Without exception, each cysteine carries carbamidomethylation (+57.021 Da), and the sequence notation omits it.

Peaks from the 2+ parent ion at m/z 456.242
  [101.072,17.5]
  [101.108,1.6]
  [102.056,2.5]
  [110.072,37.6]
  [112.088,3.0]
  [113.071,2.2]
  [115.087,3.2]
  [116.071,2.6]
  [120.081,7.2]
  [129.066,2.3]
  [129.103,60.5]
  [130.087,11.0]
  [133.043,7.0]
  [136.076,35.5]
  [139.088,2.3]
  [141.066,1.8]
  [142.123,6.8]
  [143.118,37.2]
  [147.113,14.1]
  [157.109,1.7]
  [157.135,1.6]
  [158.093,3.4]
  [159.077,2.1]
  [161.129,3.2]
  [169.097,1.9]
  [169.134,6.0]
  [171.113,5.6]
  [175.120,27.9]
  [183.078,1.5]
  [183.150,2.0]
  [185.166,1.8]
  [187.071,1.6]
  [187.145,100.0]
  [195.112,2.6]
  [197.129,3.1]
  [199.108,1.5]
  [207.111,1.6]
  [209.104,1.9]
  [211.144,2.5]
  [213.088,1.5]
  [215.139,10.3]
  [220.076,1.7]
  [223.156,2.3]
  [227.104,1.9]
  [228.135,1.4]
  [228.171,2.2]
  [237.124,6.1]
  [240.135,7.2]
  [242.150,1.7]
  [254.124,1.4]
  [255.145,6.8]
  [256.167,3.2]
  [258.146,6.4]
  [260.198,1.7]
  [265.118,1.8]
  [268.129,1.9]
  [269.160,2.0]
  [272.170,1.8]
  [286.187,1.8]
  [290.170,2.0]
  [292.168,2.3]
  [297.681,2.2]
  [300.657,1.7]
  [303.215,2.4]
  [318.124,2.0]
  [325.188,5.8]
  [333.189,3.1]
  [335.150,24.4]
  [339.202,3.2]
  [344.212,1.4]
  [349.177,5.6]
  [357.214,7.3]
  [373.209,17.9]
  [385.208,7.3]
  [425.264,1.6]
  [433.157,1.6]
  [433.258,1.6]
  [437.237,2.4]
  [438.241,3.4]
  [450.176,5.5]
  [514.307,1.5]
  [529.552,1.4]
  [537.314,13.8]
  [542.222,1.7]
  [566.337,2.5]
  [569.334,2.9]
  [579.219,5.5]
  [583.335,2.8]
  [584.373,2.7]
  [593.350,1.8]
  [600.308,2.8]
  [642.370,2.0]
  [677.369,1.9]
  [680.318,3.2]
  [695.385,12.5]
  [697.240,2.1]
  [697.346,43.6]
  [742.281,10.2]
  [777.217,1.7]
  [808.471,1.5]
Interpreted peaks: 175.12 y1 +R, 303.22 y2 +K, 537.31 y4 +SF, 269.16 y4^2, 697.35 y5 +C, 349.18 y5^2, 215.14 b2 +TI, 157.11 y1-H2O, 158.09 y1-NH3, 286.19 y2-NH3, 433.26 y3-NH3, 680.32 y5-NH3, 197.13 b2-H2O, 187.15 a2, 101.11 imm K, 112.09 imm R-NH3, 120.08 imm F, 133.04 imm C(cam)
Likeliest peptide: TICSFKR, moderate, 80%
Observed mass: 910.469 Da

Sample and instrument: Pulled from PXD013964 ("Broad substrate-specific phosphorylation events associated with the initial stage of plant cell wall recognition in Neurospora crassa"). Sampled organism(s): Neurospora crassa. Sample details: strain: FGSC 2489; genotype: wild type; medium: Vogel's salts, pre-grown on 2% sucrose; treatment: cellobiose; dose: 0.5%; time: 2 minute. Cleaved with trypsin. Instrument used: Q Exactive.